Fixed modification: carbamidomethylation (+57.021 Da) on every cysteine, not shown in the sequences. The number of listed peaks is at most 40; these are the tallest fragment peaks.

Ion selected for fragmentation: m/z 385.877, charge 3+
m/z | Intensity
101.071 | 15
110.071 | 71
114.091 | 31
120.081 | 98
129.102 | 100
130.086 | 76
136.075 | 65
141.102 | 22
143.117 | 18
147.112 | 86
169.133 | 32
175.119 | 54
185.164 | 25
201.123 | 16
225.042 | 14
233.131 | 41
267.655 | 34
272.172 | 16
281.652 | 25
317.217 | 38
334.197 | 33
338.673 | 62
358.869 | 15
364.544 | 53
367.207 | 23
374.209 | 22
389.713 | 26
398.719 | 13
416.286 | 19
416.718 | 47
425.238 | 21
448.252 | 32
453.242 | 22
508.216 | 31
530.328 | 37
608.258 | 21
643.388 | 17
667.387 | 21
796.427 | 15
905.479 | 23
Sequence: M(ox)IVEHNVGIK
Confidence: 99%
Mods: oxidation on M1 | Formula: C50H86N14O15S | Monoisotopic mass: 1154.6118 Da | Explained intensity: 48% | Bond coverage: 7 of 9 | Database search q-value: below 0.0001 | Observed mass: 1154.609 Da | Order not shown by the fragments: M1-I2, G8-I9
Matched peaks:
* 147.112 = y1+
* 317.217 = y3+
* 416.286 = y4+
* 530.328 = y5+
* 667.387 = y6+
* 334.197 = y6++
* 796.427 = y7+
* 398.719 = y7++
* 448.252 = y8++
* 129.102 = y1-H2O+
* 130.086 = y1-NH3+
* 389.713 = y7-H2O++
* 425.238 = b4-CH4SO+
* 233.131 = a2+
* 364.544 = p-CH4SO+++
* 110.071 = immonium H

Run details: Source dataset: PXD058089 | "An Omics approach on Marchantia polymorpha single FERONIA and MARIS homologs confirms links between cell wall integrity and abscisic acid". This one is from Marchantia polymorpha. Proteins were subjected to digestion with trypsin. Mass spectrometer: Q Exactive Plus. Fragmentation method: HCD.